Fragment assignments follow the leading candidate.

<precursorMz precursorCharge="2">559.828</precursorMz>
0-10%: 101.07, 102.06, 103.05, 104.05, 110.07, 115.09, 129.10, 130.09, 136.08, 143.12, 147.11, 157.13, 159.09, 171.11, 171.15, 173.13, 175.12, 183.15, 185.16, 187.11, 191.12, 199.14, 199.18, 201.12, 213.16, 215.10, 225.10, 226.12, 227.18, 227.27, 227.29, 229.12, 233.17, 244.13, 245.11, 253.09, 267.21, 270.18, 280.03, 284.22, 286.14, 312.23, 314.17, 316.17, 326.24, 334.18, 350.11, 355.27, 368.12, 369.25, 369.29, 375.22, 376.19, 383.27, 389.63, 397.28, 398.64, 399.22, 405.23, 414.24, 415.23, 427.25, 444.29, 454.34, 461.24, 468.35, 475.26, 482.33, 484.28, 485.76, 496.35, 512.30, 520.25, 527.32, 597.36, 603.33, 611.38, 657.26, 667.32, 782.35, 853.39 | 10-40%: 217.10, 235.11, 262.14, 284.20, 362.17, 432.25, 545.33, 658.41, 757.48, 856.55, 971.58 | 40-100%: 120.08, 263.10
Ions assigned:
- y1, 147.11
- y2, 262.14
- y3, 375.22
- y4, 432.25
- y5, 545.33
- y6, 658.41
- y7, 757.48
- y8, 856.55
- y9, 971.58
- b2, 263.10
- b3, 362.17
- b4, 461.24
- y1-H2O, 129.10
- y1-NH3, 130.09
- y2-H2O, 244.13
- y2-NH3, 245.11
- y4-H2O, 414.24
- y5-H2O, 527.32
- a2, 235.11
- a3, 334.18
- internal-LG-CO, 143.12
- internal-LG, 171.11
- internal-VV-CO, 171.15
- internal-VL-CO, 185.16
- internal-DV-CO, 187.11
- internal-VV, 199.14
- internal-LL-CO, 199.18
- internal-ID-CO, 201.12
- internal-VL, 213.16
- internal-DV, 215.10
- internal-LL, 227.18
- internal-ID, 229.12
- internal-LLG, 284.20
- internal-GID, 286.14
- internal-VVL, 312.23
- internal-DVV, 314.17
- internal-VLL, 326.24
- internal-VLLG, 383.27
- internal-LLGI, 397.28
- internal-LGID, 399.22
- internal-DVVL, 427.25
- imm. F, 120.08
Best hit: FDVVLLGIDK
Match confidence: 99%
Lower-ranked matches: none
Theoretical neutral mass: 1117.6383 Da; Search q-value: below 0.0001; Observed mass: 1117.641 Da

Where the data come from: The sample was digested using trypsin. Dissociation method: HCD.